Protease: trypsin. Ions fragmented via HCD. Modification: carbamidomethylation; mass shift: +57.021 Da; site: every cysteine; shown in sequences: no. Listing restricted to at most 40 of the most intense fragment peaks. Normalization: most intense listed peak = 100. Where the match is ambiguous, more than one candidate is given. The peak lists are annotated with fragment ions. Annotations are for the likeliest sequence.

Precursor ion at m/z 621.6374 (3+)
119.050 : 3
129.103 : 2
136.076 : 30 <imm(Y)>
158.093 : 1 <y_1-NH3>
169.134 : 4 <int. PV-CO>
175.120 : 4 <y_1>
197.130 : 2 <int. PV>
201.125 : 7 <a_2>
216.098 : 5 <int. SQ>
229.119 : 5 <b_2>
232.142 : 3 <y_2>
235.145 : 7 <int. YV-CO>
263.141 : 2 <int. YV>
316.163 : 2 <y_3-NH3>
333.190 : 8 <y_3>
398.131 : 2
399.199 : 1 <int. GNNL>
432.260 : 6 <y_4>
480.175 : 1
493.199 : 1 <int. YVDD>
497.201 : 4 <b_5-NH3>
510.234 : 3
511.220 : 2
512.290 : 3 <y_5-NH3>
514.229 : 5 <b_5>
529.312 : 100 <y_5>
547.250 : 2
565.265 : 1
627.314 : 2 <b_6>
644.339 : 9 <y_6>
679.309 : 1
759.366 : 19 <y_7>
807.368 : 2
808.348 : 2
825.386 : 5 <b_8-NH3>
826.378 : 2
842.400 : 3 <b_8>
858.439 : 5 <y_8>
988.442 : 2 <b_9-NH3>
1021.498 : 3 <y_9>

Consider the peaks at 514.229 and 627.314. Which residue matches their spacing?
A gap of 113.085 fits leucine or isoleucine (L/I), residue mass 113.084.

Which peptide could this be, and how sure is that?
VEGNNLSQYVDDPVTGR - almost certain

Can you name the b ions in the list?
b2, b5, b6 and b8.

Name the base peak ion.
The annotation at m/z 529.312 is y_5, which stands for the last 5 residues (PVTGR), charge 1+.